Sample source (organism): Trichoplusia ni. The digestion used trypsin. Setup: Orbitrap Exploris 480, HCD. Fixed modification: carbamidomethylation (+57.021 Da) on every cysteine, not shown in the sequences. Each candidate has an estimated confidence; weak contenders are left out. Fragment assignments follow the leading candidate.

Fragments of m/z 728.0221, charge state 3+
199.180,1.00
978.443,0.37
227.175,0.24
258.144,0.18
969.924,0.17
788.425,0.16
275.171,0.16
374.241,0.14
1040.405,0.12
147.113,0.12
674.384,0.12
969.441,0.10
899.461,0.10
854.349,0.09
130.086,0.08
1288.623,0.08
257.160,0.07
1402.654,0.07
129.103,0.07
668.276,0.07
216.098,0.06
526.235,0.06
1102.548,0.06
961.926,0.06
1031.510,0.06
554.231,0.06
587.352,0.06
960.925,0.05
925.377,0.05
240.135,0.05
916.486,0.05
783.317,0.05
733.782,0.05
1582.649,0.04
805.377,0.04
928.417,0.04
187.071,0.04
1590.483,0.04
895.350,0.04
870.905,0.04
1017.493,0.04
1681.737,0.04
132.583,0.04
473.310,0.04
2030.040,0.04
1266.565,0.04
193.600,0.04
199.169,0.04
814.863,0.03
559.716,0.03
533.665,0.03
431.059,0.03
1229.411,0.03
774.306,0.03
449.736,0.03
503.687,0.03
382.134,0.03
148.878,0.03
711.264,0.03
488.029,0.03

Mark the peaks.
y1 +K = 147.113; y2 +Q = 275.171; y3 +V = 374.241; y4 +V = 473.310; y5 +N = 587.352; y6 +S = 674.384; y7 +N = 788.425; y8 +Q = 916.486; y9 +D = 1031.510; y10 +A = 1102.548; y12 +GE = 1288.623; y13 +N = 1402.654; y16^2 +NSH = 870.905; y18^2 +TN = 978.443; b2 +LI = 227.175; b12 = 1266.565; y1-H2O = 129.103; y1-NH3 = 130.086; y2-H2O = 257.160; y2-NH3 = 258.144; y8-NH3 = 899.461; y8-H2O^2 = 449.736; y18-H2O^2 = 969.441; y18-NH3^2 = 969.924; a2 = 199.180; int GE = 187.071; int TN = 216.098

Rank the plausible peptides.
LITNNSHNGEADQNSNVVQK
ID confidence: 99%

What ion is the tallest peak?
Ion: a2. m/z: 199.180. Corresponds to the first 2 residues (LI), charge 1+, minus CO.

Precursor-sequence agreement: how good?
Referenced to the computed m/z of 728.0210, the error is +1.6 ppm.

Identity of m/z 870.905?
The peak at m/z 870.905 is the ion y16^2, which here means the last 16 residues (NSHNGEADQNSNVVQK), charge 2+.

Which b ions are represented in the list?
b2 and b12.